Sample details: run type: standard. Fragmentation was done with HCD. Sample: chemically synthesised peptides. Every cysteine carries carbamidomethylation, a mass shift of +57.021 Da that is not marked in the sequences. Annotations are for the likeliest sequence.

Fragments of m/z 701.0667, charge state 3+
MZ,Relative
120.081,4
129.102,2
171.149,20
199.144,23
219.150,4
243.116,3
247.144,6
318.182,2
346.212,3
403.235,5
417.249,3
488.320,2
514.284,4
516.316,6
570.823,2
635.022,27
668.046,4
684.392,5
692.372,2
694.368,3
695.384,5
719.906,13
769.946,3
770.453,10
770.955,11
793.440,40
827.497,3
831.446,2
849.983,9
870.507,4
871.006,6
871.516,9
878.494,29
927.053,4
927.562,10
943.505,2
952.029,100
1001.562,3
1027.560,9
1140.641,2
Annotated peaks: {"y9": 1027.560, "y9++": 514.284, "y10": 1140.641, "y10++": 570.823, "y12++": 684.392, "y13++": 719.906, "y14++": 793.440, "y15++": 849.983, "y16++": 878.494, "y17++": 952.029, "y17+++": 635.022, "y18++": 1001.562, "y18+++": 668.046, "b2": 199.144, "b3": 346.212, "b4": 403.235, "b5": 516.316, "y1-H2O": 129.102, "a2": 171.149, "a5": 488.320, "p-NH3+++": 695.384, "internal VF-CO": 219.150, "internal VF": 247.144, "internal FGI": 318.182, "internal VFGI": 417.249, "immonium F": 120.081}
First choice: VVFGIFANILPVGEKWSPK
Confidence: very strong
Lower-ranked matches: nothing close
Formula: C103H157N23O24
Monoisotopic mass: 2100.1772 Da